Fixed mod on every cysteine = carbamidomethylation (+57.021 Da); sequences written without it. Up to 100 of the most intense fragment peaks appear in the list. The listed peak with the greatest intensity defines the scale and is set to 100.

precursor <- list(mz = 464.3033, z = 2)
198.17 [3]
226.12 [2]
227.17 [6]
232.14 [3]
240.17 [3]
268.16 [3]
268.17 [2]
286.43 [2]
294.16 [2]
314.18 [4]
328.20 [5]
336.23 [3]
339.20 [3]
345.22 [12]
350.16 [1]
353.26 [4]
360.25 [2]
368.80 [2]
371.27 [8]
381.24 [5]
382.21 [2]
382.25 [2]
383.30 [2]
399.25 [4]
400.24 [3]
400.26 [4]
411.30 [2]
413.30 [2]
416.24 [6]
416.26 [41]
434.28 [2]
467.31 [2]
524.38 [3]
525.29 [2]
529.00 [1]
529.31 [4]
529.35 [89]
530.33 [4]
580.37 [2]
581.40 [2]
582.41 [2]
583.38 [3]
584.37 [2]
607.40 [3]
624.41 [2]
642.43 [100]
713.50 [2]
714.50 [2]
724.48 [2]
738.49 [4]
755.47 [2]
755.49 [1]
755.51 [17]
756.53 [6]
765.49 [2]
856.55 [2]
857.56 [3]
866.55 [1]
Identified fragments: 642.43 is y6 | 529.35 is y5 | 416.26 is y4 | 755.51 is y7 | 345.22 is y3 | 371.27 is a4 | 227.17 is internal IL | 328.20 is y3-17 | 381.24 is b4-18 | 399.25 is b4 | 738.49 is y7-17 | 583.38 is b6 | 268.16 is b3-18 | 232.14 is y2 | 856.55 is y8
Top candidate: ATILLALGR (confidence 0.99)
Modified residues: none; Protein: Protein FlbA (flbA, P21296); Location: 271-279; Protein's organism: Caulobacter vibrioides; Neutral mass: 926.592 Da; Order taken from the database: G8-R9

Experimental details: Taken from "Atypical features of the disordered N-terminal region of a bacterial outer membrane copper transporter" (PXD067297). The sample was sourced from Caulobacter vibrioides NA1000. The sample: strain: NA1000; medium: PYE. Digest: trypsin. The instrument used was timsTOF Pro.